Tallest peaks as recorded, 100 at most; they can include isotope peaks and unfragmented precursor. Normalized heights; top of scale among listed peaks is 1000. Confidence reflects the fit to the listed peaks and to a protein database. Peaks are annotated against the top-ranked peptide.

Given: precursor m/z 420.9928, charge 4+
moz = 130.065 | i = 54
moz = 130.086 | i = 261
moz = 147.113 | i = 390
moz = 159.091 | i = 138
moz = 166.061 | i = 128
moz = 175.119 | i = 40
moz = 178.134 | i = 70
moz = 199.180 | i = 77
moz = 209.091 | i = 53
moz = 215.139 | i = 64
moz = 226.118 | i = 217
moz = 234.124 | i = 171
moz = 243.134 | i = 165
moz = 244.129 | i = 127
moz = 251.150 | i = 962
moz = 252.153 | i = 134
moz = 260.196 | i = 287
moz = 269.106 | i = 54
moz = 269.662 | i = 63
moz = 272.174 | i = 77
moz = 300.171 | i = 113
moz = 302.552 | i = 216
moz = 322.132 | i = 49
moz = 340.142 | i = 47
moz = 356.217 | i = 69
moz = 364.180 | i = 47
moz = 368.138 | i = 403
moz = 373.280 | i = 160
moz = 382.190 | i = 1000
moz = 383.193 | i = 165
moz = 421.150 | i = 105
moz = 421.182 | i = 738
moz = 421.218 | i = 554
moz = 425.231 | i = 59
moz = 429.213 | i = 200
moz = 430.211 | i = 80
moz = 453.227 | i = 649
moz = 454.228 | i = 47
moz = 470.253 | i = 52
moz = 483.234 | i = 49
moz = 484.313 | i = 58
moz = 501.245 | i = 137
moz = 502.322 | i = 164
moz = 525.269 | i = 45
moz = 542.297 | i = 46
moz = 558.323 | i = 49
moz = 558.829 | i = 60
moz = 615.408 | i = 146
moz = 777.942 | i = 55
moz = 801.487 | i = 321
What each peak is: 147.113: y1 +K | 260.196: y2 +L | 373.280: y3 +I | 502.322: y4 +E | 615.408: y5 +I | 801.487: y6 +W | 558.323: y9 2+ +ADK | 251.150: b2 +LH | 382.190: b3 +M | 453.227: b4 +A | 130.086: y1-NH3 | 484.313: y4-H2O | 364.180: b3-H2O | 525.269: b9-NH3 2+ | 425.231: a4 | 215.139: internal-IE-CO | 243.134: internal-IE | 244.129: internal-DK | 269.106: internal-HM | 272.174: internal-WI-CO | 300.171: internal-WI | 340.142: internal-HMA | 356.217: internal-IEI | 429.213: internal-WIE | 430.211: internal-DKW | 501.245: internal-ADKW | 542.297: internal-WIEI | 159.091: imm(W) | 252.153: b2 iso1 | 383.193: b3 iso1 | 454.228: b4 iso1 | 558.829: y9 2+ iso1
ID: LHMAIADKWIEILK
How sure: near certain, 99%
Not ruled out: n/a
Chemical formula: C79H129N19O19S | Monoisotopic mass: 1679.9433 Da | Precursor mass error: -0.7 ppm | Matched intensity: 67% | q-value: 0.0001 | Protein's organism: Cajanus cajan | Measured neutral mass: 1679.942 Da | Order not shown by the fragments: L1-H2, A6-K8

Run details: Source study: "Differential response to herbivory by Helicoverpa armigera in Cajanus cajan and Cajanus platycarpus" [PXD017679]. Sampled organism(s): Cajanus cajan. Sample details: material: leaf. Digestion of the proteins employed trypsin. The spectra were recorded on Q Exactive HF.